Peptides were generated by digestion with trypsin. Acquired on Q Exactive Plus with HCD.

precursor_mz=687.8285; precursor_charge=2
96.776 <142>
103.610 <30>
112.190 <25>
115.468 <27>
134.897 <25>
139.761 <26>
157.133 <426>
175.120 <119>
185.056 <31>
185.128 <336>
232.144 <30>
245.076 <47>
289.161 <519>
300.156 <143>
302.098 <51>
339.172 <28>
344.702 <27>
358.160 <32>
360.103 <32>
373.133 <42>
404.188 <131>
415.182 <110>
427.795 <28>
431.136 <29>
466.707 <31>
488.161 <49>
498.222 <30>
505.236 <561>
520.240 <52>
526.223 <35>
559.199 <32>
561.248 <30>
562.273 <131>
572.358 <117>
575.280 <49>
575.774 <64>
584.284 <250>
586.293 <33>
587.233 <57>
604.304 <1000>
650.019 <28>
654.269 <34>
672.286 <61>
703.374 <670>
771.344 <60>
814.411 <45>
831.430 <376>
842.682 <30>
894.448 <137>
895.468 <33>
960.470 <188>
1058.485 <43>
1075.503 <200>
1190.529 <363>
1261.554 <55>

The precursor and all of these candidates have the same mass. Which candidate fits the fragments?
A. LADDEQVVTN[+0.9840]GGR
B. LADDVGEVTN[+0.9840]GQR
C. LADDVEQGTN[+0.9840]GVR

Result: A, LADDEQVVTN[+0.9840]GGR.

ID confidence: 0.99
Assigned peaks: 175.12 -> y1; 232.14 -> y2; 289.16 -> y3; 404.19 -> y4; 505.24 -> y5; 604.30 -> y6; 703.37 -> y7; 831.43 -> y8; 960.47 -> y9; 1075.50 -> y10; 1190.53 -> y11; 1261.55 -> y12; 185.13 -> b2; 300.16 -> b3; 415.18 -> b4; 672.29 -> b6; 771.34 -> b7; 586.29 -> y6-H2O; 814.41 -> y8-NH3; 1058.49 -> y10-NH3; 654.27 -> b6-H2O; 157.13 -> a2; 245.08 -> internal-DE; 302.10 -> internal-ADD; 360.10 -> internal-DDE; 373.13 -> internal-DEQ; 488.16 -> internal-DDEQ